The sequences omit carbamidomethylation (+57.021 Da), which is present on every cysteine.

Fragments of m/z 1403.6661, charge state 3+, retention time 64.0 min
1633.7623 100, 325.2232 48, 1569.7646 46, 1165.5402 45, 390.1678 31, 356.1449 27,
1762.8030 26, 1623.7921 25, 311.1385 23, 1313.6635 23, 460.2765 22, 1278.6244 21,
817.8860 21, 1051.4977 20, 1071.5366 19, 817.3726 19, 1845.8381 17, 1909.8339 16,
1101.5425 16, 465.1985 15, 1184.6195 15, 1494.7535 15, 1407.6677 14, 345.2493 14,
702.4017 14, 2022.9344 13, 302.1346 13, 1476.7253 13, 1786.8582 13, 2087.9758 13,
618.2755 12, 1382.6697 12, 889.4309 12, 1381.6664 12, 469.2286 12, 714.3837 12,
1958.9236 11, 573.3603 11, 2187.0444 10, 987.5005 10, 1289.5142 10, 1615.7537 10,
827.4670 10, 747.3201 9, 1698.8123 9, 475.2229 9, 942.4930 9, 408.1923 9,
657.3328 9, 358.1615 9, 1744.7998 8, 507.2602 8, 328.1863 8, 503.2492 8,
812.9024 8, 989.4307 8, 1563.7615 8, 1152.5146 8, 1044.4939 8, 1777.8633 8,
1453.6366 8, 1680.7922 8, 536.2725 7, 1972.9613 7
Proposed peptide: FYPVKPYELDELEYSVDVLM(ox)EPEEINSM(ox)DELDVVK (prob. 99%)
Modified residues: oxidation on M20 and oxidation on M28
Chemical formula: C189H286N38O66S2
Calculated mass: 4207.9633 Da
Bonds covered: 21 of 34
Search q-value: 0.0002
Protein: AMMECR1 domain protein (Cthe_1168, A3DEM1)
Residues: 374-408
Order not shown by the fragments: F1-Y2, K5-E11, S15-V16, P22-E23, S27-D29, V33-K35
Fragment ions:
1633.76  y14+
325.22  internal PVK
1569.76  y14-CH4SO+
1165.54  y10+
390.17  internal PYE
356.14  internal EPE
1762.80  y15+
1623.79  b13+
311.14  b2+
460.28  y4+
1278.62  y11+
1051.50  y9+
1845.84  y16-CH4SO+
1909.83  y16+
1101.54  y10-CH4SO+
465.20  internal YSVD
1494.75  b12+
1407.67  y12+
345.25  y3+
702.40  y6+
2022.93  y17+
302.13  internal SVD
1786.86  b14+
2087.98  b17+
618.28  internal PYELD
1382.67  b11+ 13C
1381.67  b11+
469.23  internal PEEI
714.38  internal PVKPYE
1958.92  y17-CH4SO+
573.36  y5+
2187.04  b18+
987.50  y9-CH4SO+
1615.75  y14-H2O+
747.32  internal PYELDE
1698.81  y15-CH4SO+
475.22  internal DVLM(ox)
408.19  b3+
358.16  internal ELD
1744.80  y15-H2O+
507.26  b4+
328.19  internal DVL
503.25  internal PYEL
1044.49  b17++
1972.96  b16+

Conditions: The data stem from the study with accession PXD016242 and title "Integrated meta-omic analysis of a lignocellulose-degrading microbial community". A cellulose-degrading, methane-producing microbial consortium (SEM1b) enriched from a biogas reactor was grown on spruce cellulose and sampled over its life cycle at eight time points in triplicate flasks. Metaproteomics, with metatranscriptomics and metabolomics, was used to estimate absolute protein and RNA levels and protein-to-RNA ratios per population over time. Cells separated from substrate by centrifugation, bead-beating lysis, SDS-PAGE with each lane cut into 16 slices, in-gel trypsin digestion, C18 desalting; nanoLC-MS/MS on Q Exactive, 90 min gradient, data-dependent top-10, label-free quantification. Experimental condition: organism: SEM1b microbial consortium (Ruminiclostridium thermocellum, Coprothermobacter proteolyticus, Methanothermobacter thermautotrophicus and others); material: cells from culture; medium: spruce cellulose medium; time: 23 h. Digestion: trypsin. The instrument was Q Exactive, and the fragmentation method was HCD.